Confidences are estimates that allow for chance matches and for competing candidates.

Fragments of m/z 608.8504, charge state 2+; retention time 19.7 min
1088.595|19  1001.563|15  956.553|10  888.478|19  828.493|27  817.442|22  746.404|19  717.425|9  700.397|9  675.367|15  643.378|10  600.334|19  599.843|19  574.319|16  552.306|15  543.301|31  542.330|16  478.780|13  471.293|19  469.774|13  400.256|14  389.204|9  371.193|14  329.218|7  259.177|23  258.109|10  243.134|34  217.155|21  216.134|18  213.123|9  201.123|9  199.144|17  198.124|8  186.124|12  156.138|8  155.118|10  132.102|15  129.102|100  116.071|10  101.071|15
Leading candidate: KSLAAATGKQEL (0.99)
Mods: none | Formula: C52H93N15O18 | Calculated mass: 1215.6823 Da | Explained intensity: 68% | Backbone bonds with an ion: 11 of 11 | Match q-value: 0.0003 | Measured neutral mass: 1215.686 Da | Order not fixed by the main ion series: none
Ion assignments: [(132.102, "y1"), (389.204, "y3"), (574.319, "y5"), (675.367, "y6"), (746.404, "y7"), (817.442, "y8"), (888.478, "y9"), (1001.563, "y10"), (1088.595, "y11"), (216.134, "b2"), (329.218, "b3"), (400.256, "b4"), (471.293, "b5"), (542.330, "b6"), (643.378, "b7"), (700.397, "b8"), (828.493, "b9"), (956.553, "b10"), (478.780, "b10²⁺"), (543.301, "b11²⁺"), (243.134, "y2-H2O"), (371.193, "y3-H2O"), (198.124, "b2-H2O"), (469.774, "b10-H2O²⁺"), (599.843, "p-H2O²⁺"), (600.334, "p-NH3²⁺"), (186.124, "internal GK"), (201.123, "internal SL"), (258.109, "internal QE"), (101.071, "imm(Q)")]

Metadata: Sample species: Mus musculus. Experimental condition: material: brain; strain: C57BL/KS; genotype: Lepr db/+; health: lean control; time: age 15 weeks. Note that the peptides were measured with no protease digestion. Fragmentation by HCD.